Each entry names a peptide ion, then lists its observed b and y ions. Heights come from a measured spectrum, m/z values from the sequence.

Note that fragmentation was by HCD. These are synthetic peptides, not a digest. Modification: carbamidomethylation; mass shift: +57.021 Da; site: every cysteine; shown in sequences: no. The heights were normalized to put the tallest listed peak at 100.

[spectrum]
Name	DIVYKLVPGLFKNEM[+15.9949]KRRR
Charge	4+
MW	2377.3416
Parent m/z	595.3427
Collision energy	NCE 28
175.119, 15.4 <y1>
229.118, 46.1 <b2>
328.187, 30.8 <b3>
427.572, 15.4 <y9^3+>
503.272, 15.4 <y7^2+>
516.624, 92.3 <y12^3+>
549.647, 7.7 <y13^3+>
567.320, 23.1 <y8^2+>
587.342, 23.1 <y14^3+>
630.040, 46.1 <y15^3+>
640.854, 30.8 <y9^2+>
684.395, 61.5 <y16^3+>
717.417, 61.5 <y17^3+>
725.907, 15.4 <y11^2+>
732.429, 23.1 <b6>
774.433, 100.0 <y12^2+>
823.967, 15.4 <y13^2+>
831.497, 15.4 <b7>
880.509, 15.4 <y14^2+>

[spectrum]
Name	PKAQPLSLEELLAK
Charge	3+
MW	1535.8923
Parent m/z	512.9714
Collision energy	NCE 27
147.113, 4.0 <y1>
218.150, 9.0 <y2>
226.155, 3.0 <b2>
261.655, 9.0 <b5^2+>
297.192, 1.0 <b3>
318.197, 43.0 <b6^2+>
331.234, 7.0 <y3>
361.713, 15.0 <b7^2+>
408.247, 9.0 <y7^2+>
418.255, 8.0 <b8^2+>
425.251, 11.0 <b4>
444.318, 7.0 <y4>
451.763, 4.0 <y8^2+>
482.777, 5.0 <b9^2+>
522.303, 3.0 <b5>
556.832, 9.0 <y10^2+>
573.361, 21.0 <y5>
603.840, 3.0 <b11^2+>
635.388, 10.0 <b6>
702.403, 56.0 <y6>
720.427, 2.0 <y13^2+>
722.420, 16.0 <b7>
815.487, 28.0 <y7>
835.504, 4.0 <b8>
902.519, 100.0 <y8>
964.546, 1.0 <b9>
1015.603, 3.0 <y9>
1112.656, 1.0 <y10>

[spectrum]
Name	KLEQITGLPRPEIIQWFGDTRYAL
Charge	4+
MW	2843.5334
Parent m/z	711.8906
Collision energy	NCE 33
132.102, 14.0 <y1>
203.139, 4.3 <y2>
242.186, 5.4 <b2>
357.213, 2.1 <b6^2+>
471.738, 7.5 <y8^2+>
499.287, 3.2 <b4>
522.303, 4.3 <y4>
564.777, 2.1 <y9^2+>
568.843, 3.2 <b10^2+>
612.372, 8.6 <b5>
623.351, 73.1 <y5>
635.031, 3.2 <b16^3+>
681.891, 37.6 <b12^2+>
713.419, 3.2 <b6>
738.433, 91.4 <b13^2+>
770.441, 6.5 <b7>
794.975, 72.0 <b14^2+>
827.120, 4.3 <b21^3+>
859.004, 100.0 <b15^2+>
881.474, 2.1 <b22^3+>
883.525, 8.6 <b8>
905.154, 3.2 <b23^3+>
906.153, 2.1 <y23^3+>
942.468, 50.5 <y8>
952.044, 20.4 <b16^2+>
981.515, 2.1 <y16^2+>
1128.547, 21.5 <y9>
1256.606, 2.1 <y10>

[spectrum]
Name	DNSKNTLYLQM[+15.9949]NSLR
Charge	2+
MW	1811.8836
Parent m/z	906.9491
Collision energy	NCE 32
175.119, 27.3 <y1>
230.077, 39.0 <b2>
288.203, 6.5 <y2>
317.109, 20.8 <b3>
375.235, 11.7 <y3>
445.204, 10.4 <b4>
489.278, 15.6 <y4>
559.247, 33.8 <b5>
636.313, 19.5 <y5>
660.295, 23.4 <b6>
748.898, 23.4 <y12^2+>
764.372, 42.8 <y6>
773.379, 14.3 <b7>
792.414, 11.7 <y13^2+>
849.436, 11.7 <y14^2+>
877.456, 62.4 <y7>
936.442, 9.1 <b8>
1040.519, 100.0 <y8>
1049.526, 7.8 <b9>
1153.603, 41.6 <y9>
1177.585, 3.9 <b10>
1254.651, 42.8 <y10>
1368.694, 62.4 <y11>
1496.789, 5.2 <y12>

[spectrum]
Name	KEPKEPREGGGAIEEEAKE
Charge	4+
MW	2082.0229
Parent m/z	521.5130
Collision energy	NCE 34
148.060, 21.0 <y1>
258.145, 4.0 <b2>
276.155, 19.0 <y2>
347.193, 16.0 <y3>
355.198, 1.0 <b3>
367.664, 1.0 <y6^2+>
412.883, 2.0 <b12^3+>
424.206, 2.0 <y7^2+>
476.235, 12.0 <y4>
554.791, 4.0 <b10^2+>
583.302, 19.0 <b11^2+>
603.299, 2.0 <b17^3+>
609.302, 2.0 <y17^3+>
612.335, 2.0 <b5>
618.820, 100.0 <b12^2+>
645.997, 2.0 <b18^3+>
675.362, 26.0 <b13^2+>
734.320, 18.0 <y6>
736.355, 2.0 <y14^2+>
739.884, 8.0 <b14^2+>
804.405, 2.0 <b15^2+>
1236.633, 1.0 <b12>

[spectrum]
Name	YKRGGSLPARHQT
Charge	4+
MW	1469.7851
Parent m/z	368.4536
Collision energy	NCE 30
120.066, 65.3 <y1>
224.637, 4.1 <b3^2+>
248.124, 10.2 <y2>
281.658, 14.3 <b5^2+>
292.166, 6.1 <b2>
355.191, 73.5 <y6^2+>
362.877, 36.7 <b10^3+>
381.716, 83.7 <b7^2+>
385.183, 8.2 <y3>
393.883, 22.4 <y11^3+>
408.563, 63.3 <b11^3+>
430.243, 10.2 <b8^2+>
436.581, 57.1 <y12^3+>
451.250, 10.2 <b12^3+>
465.761, 6.1 <b9^2+>
512.270, 4.1 <y10^2+>
541.284, 12.2 <y4>
543.812, 100.0 <b10^2+>
562.310, 30.6 <b5>
590.321, 16.3 <y11^2+>
612.321, 46.9 <y5>
649.342, 18.4 <b6>
709.374, 59.2 <y6>
762.426, 30.6 <b7>

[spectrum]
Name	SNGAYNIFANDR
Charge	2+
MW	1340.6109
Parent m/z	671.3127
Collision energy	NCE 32
175.119, 17.0 <y1>
202.082, 21.0 <b2>
259.104, 42.0 <b3>
290.146, 4.0 <y2>
330.141, 13.0 <b4>
404.189, 11.0 <y3>
475.226, 31.0 <y4>
607.247, 2.0 <b6>
622.294, 100.0 <y5>
720.331, 4.0 <b7>
735.378, 36.0 <y6>
849.421, 66.0 <y7>
1012.485, 67.0 <y8>
1083.522, 13.0 <y9>
1140.543, 28.0 <y10>

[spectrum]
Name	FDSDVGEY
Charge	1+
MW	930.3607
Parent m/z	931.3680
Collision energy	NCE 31
182.081, 14.0 <y1>
263.103, 84.0 <b2>
311.124, 3.0 <y2>
350.135, 33.0 <b3>
368.145, 7.0 <y3>
465.162, 100.0 <b4>
467.214, 5.0 <y4>
564.230, 8.0 <b5>
621.251, 6.0 <b6>
750.294, 3.0 <b7>